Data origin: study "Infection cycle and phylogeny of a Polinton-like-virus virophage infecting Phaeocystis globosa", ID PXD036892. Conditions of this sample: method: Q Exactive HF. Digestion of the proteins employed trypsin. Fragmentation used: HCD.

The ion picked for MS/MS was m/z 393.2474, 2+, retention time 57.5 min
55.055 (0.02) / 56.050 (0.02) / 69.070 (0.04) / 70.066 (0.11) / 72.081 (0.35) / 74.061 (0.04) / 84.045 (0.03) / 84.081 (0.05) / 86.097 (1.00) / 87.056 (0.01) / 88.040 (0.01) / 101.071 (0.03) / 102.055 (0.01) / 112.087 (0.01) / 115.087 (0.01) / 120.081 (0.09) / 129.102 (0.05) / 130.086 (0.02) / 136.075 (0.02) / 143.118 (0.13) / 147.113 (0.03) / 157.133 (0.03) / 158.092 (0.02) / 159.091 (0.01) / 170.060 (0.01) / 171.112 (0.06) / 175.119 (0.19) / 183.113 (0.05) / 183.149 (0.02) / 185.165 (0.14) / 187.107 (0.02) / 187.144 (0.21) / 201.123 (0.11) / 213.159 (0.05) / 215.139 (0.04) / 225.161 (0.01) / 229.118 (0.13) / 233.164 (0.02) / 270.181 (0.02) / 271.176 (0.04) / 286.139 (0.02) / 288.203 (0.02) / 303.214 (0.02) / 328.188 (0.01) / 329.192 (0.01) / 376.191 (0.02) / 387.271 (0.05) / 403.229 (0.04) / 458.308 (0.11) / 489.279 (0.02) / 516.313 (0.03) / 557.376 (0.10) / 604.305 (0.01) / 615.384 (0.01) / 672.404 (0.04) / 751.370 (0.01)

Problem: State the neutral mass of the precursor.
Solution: In daltons, 784.480, from (m/z − 1.00728) × 2.

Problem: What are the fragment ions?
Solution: [(175.119, "y1"), (288.203, "y2"), (458.308, "y4"), (557.376, "y5"), (672.404, "y6"), (229.118, "b2"), (328.188, "b3"), (158.092, "y1-17"), (271.176, "y2-17"), (201.123, "a2"), (143.118, "int GL-28"), (171.112, "int GL"), (270.181, "int VGL"), (72.081, "imm(V)"), (86.097, "imm(L/I)"), (88.040, "imm(D)"), (112.087, "imm(R-17)")]

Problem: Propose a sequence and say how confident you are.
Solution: LDVGLLR, near certain, 98%

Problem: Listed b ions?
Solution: b2 and b3.

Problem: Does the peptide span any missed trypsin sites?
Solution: It has none.

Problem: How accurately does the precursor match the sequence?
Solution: The m/z should be 393.2476 in theory, so the error is -0.6 ppm.

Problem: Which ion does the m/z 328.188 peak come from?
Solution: The identity of the m/z 328.188 peak is b3: the first 3 residues (LDV), charge 1+.